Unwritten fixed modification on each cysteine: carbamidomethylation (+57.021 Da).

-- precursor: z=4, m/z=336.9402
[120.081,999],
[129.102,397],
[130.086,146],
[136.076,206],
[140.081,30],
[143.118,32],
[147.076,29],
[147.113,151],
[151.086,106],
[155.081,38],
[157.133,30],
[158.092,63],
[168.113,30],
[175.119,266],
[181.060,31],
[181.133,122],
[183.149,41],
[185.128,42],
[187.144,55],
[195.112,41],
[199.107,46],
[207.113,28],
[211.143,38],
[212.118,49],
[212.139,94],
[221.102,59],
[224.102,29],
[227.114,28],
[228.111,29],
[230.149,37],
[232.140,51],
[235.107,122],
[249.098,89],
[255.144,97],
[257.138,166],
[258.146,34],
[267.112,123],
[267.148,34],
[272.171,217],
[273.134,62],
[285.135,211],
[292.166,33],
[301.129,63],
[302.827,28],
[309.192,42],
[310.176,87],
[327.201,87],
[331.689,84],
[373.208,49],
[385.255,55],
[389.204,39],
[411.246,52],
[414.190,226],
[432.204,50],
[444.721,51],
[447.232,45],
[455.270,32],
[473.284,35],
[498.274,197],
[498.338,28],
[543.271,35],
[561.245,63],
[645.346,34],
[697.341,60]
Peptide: KTPLQDFSRPR - almost certain
Modifications: none
Calculated mass: 1343.7310 Da
Mass error: +0.5 ppm
Bond coverage: 6 of 10
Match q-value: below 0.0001
Protein match: DNA gyrase subunit A (gyrA, B4EZ29)
Position in protein: 658-668
Residues whose order the peaks leave open: K1-T2, L4-Q5, F7-R9
Peak annotations: imm F 120.081, y1-NH3 158.092, y1 175.119, int(PL-CO) 183.149, int(TP) 199.107, int(FS-CO) 207.113, int(PL) 211.143, b2-H2O 212.139, b2 230.149, int(FS) 235.107, y2-NH3 255.144, y2 272.171, b3-H2O 309.192, b3-NH3 310.176, b3 327.201, y5 2+ 331.689, y6 2+ 389.204, y3-NH3 411.246, y7-NH3 2+ 444.721, y4-NH3 498.274, y5-NH3 645.346

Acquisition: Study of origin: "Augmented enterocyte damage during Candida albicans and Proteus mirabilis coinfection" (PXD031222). Species listed for the study: Candida albicans and Proteus mirabilis HI4320. Recorded for this sample: strain: HI4320; medium: KBM cell culture medium; treatment: none (unconditioned medium); time: 5 h. Enzyme used for proteolysis: trypsin. Run on Q Exactive HF.